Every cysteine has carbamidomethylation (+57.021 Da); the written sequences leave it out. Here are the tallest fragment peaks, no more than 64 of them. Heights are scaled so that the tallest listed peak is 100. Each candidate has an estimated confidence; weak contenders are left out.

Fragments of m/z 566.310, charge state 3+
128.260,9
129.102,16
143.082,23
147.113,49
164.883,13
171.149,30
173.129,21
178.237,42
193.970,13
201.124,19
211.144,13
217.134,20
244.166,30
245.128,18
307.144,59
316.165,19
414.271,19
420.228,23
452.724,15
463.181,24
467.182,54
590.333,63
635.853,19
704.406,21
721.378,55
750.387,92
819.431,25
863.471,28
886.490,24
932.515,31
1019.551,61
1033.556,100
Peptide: VVVEHGELLMGILCK (99%)
Modifications: only the fixed ones
Share of listed intensity explained: 40%
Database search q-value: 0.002
Assigned peaks:
m/z 147.113: y1 +K
m/z 307.144: y2 +C
m/z 420.228: y3 +L
m/z 590.333: y5 +GI
m/z 721.378: y6 +M
m/z 750.387: b7
m/z 863.471: b8 +L
m/z 129.102: y1-H2O
m/z 171.149: a2

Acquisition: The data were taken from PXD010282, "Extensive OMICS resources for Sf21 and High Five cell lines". Species listed for the study: Spodoptera frugiperda and Trichoplusia ni. Conditions of this sample: strain: High Five; material: cells; extract: tryptic peptides, high pH reversed-phase prefractionated; method: MaxQuant Andromeda peak list, HCD FTMS. The protein sample was treated with trypsin for digestion. Peaks come from MaxQuant's processed lists, in which most multiply charged fragments are given as 1+.